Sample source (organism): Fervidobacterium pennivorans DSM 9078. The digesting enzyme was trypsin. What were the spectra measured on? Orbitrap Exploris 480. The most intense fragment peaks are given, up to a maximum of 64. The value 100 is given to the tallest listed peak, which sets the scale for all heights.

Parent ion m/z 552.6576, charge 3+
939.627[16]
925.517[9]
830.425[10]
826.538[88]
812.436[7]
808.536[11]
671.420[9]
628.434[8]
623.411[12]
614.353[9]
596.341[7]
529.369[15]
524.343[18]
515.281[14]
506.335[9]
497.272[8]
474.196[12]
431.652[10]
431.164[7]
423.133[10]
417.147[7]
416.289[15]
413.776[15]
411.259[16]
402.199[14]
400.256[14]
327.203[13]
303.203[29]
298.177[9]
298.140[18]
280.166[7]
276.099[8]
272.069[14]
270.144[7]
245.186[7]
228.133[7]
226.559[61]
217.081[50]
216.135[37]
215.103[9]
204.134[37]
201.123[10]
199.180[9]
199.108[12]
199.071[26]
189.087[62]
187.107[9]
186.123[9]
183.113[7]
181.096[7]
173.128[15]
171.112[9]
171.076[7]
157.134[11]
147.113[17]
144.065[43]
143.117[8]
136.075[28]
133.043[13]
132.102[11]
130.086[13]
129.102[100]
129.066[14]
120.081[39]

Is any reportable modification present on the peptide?
Modifications to report: none.

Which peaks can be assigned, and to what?
129.102 y1-H2O; 130.086 y1-NH3; 147.113 y1; 186.123 y2-H2O; 187.107 y2-NH3; 189.087 a2; 199.071 b2-H2O; 204.134 y2; 217.081 b2; 280.166 int(PTV-H2O); 298.140 b3-H2O; 298.177 int(PTV); 303.203 y3; 400.256 int(ASKI); 402.199 int(DASK); 411.259 int(IPTV); 413.776 y8++; 416.289 y4; 524.343 int(PTVLI); 529.369 y5; 623.411 int(PTVLIV); 628.434 y6; 808.536 y8-H2O; 826.538 y8; 830.425 b8; 939.627 y9

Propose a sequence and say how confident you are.
DTVDASKIPTVLIVGK
Posterior probability: 0.99

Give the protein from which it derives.
GTPase Der (der, H9UEJ0), residues 27 to 42.

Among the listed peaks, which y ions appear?
y1, y2, y3, y4, y5, y6, y8 and y9.